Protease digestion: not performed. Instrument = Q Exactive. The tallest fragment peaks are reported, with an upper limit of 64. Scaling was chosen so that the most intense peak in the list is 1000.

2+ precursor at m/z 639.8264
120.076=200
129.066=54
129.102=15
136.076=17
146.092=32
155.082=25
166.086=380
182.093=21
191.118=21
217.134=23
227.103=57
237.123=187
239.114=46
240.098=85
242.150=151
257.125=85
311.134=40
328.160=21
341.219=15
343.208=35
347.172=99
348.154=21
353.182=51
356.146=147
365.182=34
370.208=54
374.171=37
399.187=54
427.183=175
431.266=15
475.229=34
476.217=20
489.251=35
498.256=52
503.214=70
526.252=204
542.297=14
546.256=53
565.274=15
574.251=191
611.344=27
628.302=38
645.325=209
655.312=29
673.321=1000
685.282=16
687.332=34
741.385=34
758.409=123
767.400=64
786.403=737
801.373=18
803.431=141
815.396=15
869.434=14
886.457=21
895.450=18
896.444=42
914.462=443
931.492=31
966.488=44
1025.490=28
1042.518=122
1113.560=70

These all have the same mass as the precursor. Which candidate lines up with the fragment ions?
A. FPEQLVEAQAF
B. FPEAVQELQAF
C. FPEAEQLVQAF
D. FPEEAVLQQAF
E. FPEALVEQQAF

D - FPEEAVLQQAF.

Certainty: very strong, 99%
Peaks accounted for:
mz,ion
673.32,b_6
786.40,b_7
914.46,b_8
166.09,y_1
645.33,a_6
526.25,internal PEEAV
574.25,b_5
237.12,y_2
427.18,internal PEEA
242.15,internal LQ
356.15,internal PEE
758.41,a_7
1042.52,b_9
347.17,y_3-H2O
257.13,internal QQ
1113.56,b_10
503.21,b_4
227.10,internal PE
370.21,internal LQQ
546.26,a_5
896.44,b_8-H2O
374.17,b_3
475.23,y_4-H2O
365.18,y_3
655.31,b_6-H2O
1025.49,b_9-NH3
217.13,a_2
348.15,y_3-NH3
328.16,internal QQA
476.22,y_4-NH3
341.22,internal VLQ